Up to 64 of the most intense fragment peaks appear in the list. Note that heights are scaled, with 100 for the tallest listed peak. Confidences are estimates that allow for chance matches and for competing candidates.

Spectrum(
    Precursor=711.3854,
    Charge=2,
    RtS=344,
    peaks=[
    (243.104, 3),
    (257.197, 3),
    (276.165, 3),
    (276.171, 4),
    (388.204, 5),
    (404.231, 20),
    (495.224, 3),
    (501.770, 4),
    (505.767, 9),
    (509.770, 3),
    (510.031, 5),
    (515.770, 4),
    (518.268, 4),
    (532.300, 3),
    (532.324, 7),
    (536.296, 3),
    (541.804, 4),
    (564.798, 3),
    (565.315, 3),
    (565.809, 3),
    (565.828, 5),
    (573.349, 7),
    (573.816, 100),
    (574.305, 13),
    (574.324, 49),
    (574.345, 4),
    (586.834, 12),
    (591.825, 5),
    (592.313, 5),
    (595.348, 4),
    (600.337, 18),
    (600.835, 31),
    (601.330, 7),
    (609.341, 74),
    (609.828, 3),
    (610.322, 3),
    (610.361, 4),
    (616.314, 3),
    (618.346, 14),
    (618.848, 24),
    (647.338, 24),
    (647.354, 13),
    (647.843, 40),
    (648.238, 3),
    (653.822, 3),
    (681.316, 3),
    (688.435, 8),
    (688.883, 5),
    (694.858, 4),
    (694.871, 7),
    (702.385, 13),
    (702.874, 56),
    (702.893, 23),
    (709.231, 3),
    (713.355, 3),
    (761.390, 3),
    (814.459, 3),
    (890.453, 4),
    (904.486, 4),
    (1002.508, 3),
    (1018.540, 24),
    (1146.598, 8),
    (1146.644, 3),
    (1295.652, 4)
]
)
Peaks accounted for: 532.32 = y4; 688.44 = y5; 904.49 = y7; 1146.60 = y9; 647.34 = y10^2; 276.17 = b2; 404.23 = b3; 518.27 = b4; 890.45 = b7; 1018.54 = b8; 509.77 = b8^2; 1146.64 = b9; 573.82 = b9^2; 609.34 = b10^2; 564.80 = y9-H2O^2; 565.32 = b9-NH3^2; 600.34 = b10-H2O^2; 600.84 = b10-NH3^2; 702.39 = prec-H2O^2; 702.87 = prec-NH3^2; 257.20 = internal-KK
What it could be:
  KFQNSERKKAW	confident
Elemental formula: C64H100N20O17; Theoretical neutral mass: 1420.7575 Da; Share of listed intensity explained: 56%; Neutral mass: 1420.756 Da

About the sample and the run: The biological material was derived from Mus musculus. The study builds a DIA-MS peptidomics workflow for mouse plasma, using organ-derived peptides to make empirical spectral libraries. Peptide extracts from plasma and eleven organs were acquired by DDA and DIA, used to build libraries, and then applied to plasma DIA data. Sample details: material: pancreas; extract: endogenous peptide extract. A protease was not used on the sample before the peptides were measured. Spectra from timsTOF HT.